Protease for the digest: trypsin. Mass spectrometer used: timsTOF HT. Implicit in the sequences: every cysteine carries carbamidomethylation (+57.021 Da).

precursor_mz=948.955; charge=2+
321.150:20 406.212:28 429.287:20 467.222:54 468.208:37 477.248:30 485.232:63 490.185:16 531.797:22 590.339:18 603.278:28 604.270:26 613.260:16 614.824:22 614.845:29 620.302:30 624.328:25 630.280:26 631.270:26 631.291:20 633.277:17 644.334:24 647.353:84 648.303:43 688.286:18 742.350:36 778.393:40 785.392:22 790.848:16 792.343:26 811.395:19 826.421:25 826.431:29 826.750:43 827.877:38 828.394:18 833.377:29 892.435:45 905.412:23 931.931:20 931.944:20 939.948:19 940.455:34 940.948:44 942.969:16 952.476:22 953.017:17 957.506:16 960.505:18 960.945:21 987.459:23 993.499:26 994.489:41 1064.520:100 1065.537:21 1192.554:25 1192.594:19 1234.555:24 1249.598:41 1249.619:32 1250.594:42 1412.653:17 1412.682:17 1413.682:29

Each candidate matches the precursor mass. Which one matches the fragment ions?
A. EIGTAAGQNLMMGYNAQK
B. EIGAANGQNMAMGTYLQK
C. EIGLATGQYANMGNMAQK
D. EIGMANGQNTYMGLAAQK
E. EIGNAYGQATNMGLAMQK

E; EIGNAYGQATNMGLAMQK.

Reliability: confident, 99%
Ions assigned: y3 at 406.212, b5-H2O at 467.222, b5-NH3 at 468.208, y4 at 477.248, b5 at 485.232, y5 at 590.339, a6 at 620.302, b6-H2O at 630.280, b6-NH3 at 631.270, y6 at 647.353, b6 at 648.303, b7-NH3 at 688.286, y14 2+ at 742.350, y7 at 778.393, y15-NH3 2+ at 790.848, y16 2+ at 827.877, b8 at 833.377, y8 at 892.435, p-H2O 2+ at 939.948, p-NH3 2+ at 940.455, p-NH3 2+ iso1 at 940.948, b10-H2O at 987.459, y9 at 993.499, y10 at 1064.520, y11 at 1192.594, y12 at 1249.598, y12 iso1 at 1250.594, y13 at 1412.653